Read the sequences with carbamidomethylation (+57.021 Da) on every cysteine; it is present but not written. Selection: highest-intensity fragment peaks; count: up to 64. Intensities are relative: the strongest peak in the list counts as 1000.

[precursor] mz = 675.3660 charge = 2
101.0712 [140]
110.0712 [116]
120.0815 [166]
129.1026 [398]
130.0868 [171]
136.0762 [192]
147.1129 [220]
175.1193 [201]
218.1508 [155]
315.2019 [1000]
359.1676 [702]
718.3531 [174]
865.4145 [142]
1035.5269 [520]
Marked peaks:
mz,ion
120.0815,immonium F
129.1026,y1-H2O
130.0868,y1-NH3
136.0762,immonium Y
147.1129,y1
218.1508,y2
315.2019,y3
359.1676,b3
718.3531,b6
865.4145,b7
1035.5269,b9
Peptide: RSDPVYFVAPAK
Confidence in the match: almost certain
Also possible: none
Modified residues: none
Molecular formula: C63H96N16O17
Explained intensity: 89%
Cleavages seen: 6 of 11
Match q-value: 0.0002
From protein: Laminin subunit gamma-2 (Lamc2, Q61092)
Residues: 245-256
Precursor neutral mass: 1348.717 Da
Order taken from the database: R1-D3, P4-Y6, V8-A9

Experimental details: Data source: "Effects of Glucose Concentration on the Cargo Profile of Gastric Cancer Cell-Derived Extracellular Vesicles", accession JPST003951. Sample organism: Mus musculus. Recorded for this sample: strain: GAN-KP gastric cancer cells; material: extracellular vesicles from conditioned medium. The protease used was trypsin. Spectrometer: Q Exactive.